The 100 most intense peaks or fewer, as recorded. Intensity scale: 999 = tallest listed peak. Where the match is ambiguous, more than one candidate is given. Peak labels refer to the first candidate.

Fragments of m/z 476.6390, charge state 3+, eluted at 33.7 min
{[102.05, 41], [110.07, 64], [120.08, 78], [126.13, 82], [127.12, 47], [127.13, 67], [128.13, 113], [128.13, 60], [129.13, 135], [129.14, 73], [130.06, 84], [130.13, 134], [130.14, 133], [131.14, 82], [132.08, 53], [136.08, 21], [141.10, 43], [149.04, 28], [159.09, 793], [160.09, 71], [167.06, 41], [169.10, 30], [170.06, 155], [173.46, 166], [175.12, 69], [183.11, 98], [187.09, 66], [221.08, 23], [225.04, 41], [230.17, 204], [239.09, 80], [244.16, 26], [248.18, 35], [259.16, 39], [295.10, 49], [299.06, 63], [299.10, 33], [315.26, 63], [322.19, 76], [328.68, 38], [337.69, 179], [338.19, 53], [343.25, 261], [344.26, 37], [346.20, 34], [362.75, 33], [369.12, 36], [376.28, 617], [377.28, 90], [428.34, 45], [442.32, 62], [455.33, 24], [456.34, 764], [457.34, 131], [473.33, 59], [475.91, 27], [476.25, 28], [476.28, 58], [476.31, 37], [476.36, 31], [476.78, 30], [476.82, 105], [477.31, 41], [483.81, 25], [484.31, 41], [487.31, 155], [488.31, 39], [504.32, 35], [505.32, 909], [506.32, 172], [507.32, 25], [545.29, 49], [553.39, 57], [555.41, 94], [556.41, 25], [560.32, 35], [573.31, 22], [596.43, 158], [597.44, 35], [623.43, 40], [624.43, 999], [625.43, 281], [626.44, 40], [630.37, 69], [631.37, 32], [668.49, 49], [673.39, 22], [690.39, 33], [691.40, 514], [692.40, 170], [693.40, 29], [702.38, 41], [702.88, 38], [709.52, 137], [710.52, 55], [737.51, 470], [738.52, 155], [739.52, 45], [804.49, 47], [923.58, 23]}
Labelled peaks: 376.28 y1, 505.32 y2, 691.40 y3, 346.20 y3²⁺, 804.49 y4, 343.25 b1, 456.34 b2, 553.39 b3, 624.43 b4, 737.51 b5, 487.31 y2-H2O, 244.16 y2-H2O²⁺, 673.39 y3-H2O, 337.69 y3-NH3²⁺, 315.26 a1, 428.34 a2, 596.43 a4, 709.52 a5, 141.10 int. PA-CO, 169.10 int. PA, 102.05 immonium E, 159.09 immonium W, 230.17 cleaved tag, 126.13 tag reporter, 127.12 tag reporter, 127.13 tag reporter, 128.13 tag reporter, 128.13 tag reporter, 129.13 tag reporter, 129.14 tag reporter, 130.13 tag reporter, 130.14 tag reporter, 131.14 tag reporter, 160.09 immonium W M+1, 338.19 y3-NH3²⁺ M+1, 344.26 b1 M+1, 377.28 y1 M+1, 457.34 b2 M+1, 488.31 y2-H2O M+1, 506.32 y2 M+1, 507.32 y2 M+2, 597.44 a4 M+1, 625.43 b4 M+1, 626.44 b4 M+2, 692.40 y3 M+1, 693.40 y3 M+2, 710.52 a5 M+1, 738.52 b5 M+1, 739.52 b5 M+2
Peptide call: (tmt)-LIPALWEK(tmt)
Assignment confidence: confident
Modifications: a TMT 6/10/11-plex tag on the N-terminus and a TMT 6/10/11-plex tag on K8 | Molecular formula: C64[13C]8H116N12[15N]2O15 | Precursor mass error: -0.1 ppm | Bond coverage: 7 of 7 | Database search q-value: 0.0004 | Protein: Pyroglutamyl-peptidase 1 (PGPEP1, Q9NXJ5)

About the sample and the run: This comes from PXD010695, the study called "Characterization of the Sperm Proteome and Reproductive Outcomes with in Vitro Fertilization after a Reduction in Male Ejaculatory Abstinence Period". Sample source (organism): Homo sapiens. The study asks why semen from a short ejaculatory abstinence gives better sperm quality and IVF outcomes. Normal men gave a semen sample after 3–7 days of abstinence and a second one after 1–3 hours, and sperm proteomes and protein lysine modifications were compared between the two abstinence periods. Recorded for this sample: material: sperm from semen; clinical group: normal. Enzyme used for proteolysis: trypsin. Tandem mass spectra were obtained on Orbitrap Fusion by means of HCD fragmentation.